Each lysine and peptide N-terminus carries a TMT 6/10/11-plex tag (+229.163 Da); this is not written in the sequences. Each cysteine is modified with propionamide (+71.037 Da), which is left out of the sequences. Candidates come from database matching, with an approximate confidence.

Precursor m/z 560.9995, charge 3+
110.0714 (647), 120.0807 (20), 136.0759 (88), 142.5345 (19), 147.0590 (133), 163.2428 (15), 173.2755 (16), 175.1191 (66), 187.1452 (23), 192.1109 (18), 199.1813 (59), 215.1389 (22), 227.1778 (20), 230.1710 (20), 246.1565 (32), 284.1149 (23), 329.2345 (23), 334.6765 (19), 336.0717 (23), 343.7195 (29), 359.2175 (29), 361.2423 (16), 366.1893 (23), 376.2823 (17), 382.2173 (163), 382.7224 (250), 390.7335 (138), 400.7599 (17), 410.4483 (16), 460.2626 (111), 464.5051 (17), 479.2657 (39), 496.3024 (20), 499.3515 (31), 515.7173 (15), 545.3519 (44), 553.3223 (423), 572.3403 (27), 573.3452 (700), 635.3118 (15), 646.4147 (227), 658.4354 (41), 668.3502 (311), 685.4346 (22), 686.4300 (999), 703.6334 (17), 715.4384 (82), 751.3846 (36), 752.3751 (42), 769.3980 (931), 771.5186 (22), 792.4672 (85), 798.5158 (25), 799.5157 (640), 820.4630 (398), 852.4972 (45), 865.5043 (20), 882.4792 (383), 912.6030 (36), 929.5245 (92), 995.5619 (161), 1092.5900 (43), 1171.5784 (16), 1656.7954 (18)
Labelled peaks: 175.12 y1 +R, 246.16 y2 +A, 192.11 y3 2+ +H, 496.30 y4 +L, 553.32 y5 +G, 668.35 y6 +N[Deamidated], 334.68 y6 2+, 769.40 y7 +T, 882.48 y8 +I, 995.56 y9 +L, 359.22 b1 +E, 460.26 b2 +T, 573.35 b3 +L, 686.43 b4 +I, 799.52 b5 +L, 912.60 b6 +I, 366.19 y3-NH3, 751.38 y7-H2O, 752.38 y7-NH3, 545.35 a3, 658.44 a4, 771.52 a5, 187.15 int. TL-CO, 199.18 int. LI-CO, 215.14 int. TL, 227.18 int. LI, 110.07 imm. H, 230.17 tag ion
Candidate: ETLILITN[Deamidated]GLHAR
Certainty: 99%
PTMs: deamidation on N8
Formula: C72[13C]4H130N19[15N]O22
Backbone bonds with an ion: 12 of 12
Protein: Hyaluronan and proteoglycan link protein 2 (Hapln2, Q9ESM3)
Taxon: Mus musculus
Stretches of unproven order: none

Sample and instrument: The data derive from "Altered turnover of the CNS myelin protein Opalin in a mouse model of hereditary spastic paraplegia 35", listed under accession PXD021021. The sample was prepared from Mus musculus. Sample conditions: material: brain myelin; mixed conditions: wild type and FA2H knockout at 6, 13 and 17 months. Digestion was done with trypsin. Acquisition instrument: LTQ Orbitrap Velos. Peaks come from MaxQuant's processed lists, in which most multiply charged fragments are given as 1+.